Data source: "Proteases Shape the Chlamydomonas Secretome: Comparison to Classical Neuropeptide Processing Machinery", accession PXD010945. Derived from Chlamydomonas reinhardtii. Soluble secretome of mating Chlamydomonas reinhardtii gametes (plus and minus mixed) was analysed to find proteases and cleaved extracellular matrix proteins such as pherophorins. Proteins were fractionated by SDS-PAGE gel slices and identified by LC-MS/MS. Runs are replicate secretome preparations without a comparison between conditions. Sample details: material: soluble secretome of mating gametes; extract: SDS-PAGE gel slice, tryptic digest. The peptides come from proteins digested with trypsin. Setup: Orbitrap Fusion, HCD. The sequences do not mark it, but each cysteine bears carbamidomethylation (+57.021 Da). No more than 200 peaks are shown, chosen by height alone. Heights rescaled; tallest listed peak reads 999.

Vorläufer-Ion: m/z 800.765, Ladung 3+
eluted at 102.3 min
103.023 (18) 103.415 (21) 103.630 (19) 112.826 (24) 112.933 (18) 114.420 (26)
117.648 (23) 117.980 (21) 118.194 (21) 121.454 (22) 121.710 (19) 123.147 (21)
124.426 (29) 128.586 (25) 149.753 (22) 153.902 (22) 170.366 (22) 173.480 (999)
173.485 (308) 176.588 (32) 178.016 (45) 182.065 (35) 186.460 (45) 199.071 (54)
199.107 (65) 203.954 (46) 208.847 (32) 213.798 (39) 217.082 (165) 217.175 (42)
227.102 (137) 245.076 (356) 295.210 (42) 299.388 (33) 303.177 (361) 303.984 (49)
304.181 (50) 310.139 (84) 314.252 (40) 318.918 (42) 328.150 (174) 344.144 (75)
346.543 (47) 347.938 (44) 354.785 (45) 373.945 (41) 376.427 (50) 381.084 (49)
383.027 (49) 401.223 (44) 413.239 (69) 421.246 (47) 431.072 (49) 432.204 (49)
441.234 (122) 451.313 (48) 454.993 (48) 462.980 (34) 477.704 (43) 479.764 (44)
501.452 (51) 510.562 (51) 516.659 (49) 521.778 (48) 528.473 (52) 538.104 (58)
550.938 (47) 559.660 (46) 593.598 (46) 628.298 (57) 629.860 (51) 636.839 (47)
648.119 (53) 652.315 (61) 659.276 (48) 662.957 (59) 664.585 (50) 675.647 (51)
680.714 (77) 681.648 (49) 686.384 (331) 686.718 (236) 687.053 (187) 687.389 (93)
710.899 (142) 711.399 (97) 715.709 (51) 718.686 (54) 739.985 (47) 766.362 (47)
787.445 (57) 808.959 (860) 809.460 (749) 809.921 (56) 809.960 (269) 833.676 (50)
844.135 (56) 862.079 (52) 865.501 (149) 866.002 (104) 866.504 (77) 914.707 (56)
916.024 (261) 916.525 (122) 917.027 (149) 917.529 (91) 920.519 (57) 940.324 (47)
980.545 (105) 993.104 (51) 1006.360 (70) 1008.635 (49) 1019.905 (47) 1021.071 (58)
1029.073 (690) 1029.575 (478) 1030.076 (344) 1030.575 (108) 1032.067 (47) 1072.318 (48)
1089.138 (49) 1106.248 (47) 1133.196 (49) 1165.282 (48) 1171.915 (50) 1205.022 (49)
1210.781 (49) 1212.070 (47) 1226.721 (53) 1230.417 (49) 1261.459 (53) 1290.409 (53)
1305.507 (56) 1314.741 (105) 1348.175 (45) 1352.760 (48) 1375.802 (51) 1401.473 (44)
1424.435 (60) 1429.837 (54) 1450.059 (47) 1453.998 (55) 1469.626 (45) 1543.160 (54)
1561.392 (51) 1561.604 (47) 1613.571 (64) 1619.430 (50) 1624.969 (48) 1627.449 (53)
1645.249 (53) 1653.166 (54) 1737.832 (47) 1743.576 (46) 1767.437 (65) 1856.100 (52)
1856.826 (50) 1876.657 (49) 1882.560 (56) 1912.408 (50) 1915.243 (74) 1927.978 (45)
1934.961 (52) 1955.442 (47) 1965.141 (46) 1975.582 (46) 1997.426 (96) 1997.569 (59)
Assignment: DEVPETLPVPVIRPELTPDQR
Confidence in the match: strong
Competing matches: none in contention
Modified residues: none
Chemical formula: C106H174N28O35
Monoisotopic mass: 2399.2696 Da
Matched intensity: 47%
Observed mass: 2399.273 Da
Termini: one end was not made by the enzyme
Assigned peaks: 808.96 y14(2+); 809.46 y14(2+) isotope; 1029.07 y18(2+); 1029.58 y18(2+) isotope; 303.18 y2; 245.08 b2; 1030.08 y18(2+) 2nd isotope; 686.38 y18(3+); 809.96 y14(2+) 2nd isotope; 916.02 y16(2+); 686.72 y18(3+) isotope; 687.05 y18(3+) 2nd isotope; 328.15 internal-PET; 217.08 a2; 917.03 y16(2+) 2nd isotope; 865.50 y15(2+); 710.90 y12(2+); 441.23 internal-PETL; 916.53 y16(2+) isotope; 1030.58 y18(2+) 3rd isotope; 980.55 y17(2+); 866.00 y15(2+) isotope; 711.40 y12(2+) isotope; 687.39 y18(3+) 3rd isotope; 917.53 y16(2+) 3rd isotope; 310.14 internal-PET-18; 866.50 y15(2+) 2nd isotope; 344.14 b3; 304.18 y2 isotope; 766.36 b7-18